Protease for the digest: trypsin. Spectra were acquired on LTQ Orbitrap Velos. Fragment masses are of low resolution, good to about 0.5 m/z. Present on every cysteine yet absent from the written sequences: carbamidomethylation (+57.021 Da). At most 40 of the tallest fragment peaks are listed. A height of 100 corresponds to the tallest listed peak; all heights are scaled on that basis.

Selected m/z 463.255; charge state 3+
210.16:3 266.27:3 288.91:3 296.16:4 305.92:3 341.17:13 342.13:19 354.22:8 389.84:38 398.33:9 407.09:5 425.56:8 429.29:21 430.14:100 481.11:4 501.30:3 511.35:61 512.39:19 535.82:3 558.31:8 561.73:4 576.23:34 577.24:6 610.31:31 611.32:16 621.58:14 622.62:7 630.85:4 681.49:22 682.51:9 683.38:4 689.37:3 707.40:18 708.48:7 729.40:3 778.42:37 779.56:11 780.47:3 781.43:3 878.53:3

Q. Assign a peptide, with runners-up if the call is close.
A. RLGALVAMYEHK, 99%

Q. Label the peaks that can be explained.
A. y4 = 576.23 | y4++ = 288.91 | y5 = 707.40 | y5++ = 354.22 | y6 = 778.42 | y6++ = 389.84 | b4 = 398.33 | b5 = 511.35 | b6 = 610.31 | b6++ = 305.92 | b7 = 681.49 | b7++ = 341.17 | b11++ = 621.58 | y2-H2O = 266.27 | y4-H2O = 558.31 | y5-H2O = 689.37 | b5 13C = 512.39 | y4 13C = 577.24 | b6 13C = 611.32 | b7 13C = 682.51 | y5 13C = 708.48 | y6 13C = 779.56

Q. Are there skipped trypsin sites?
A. 1, C-terminal to R1.

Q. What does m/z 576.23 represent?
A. The signal at m/z 576.23 is annotated y4: the last 4 residues (YEHK), charge 1+.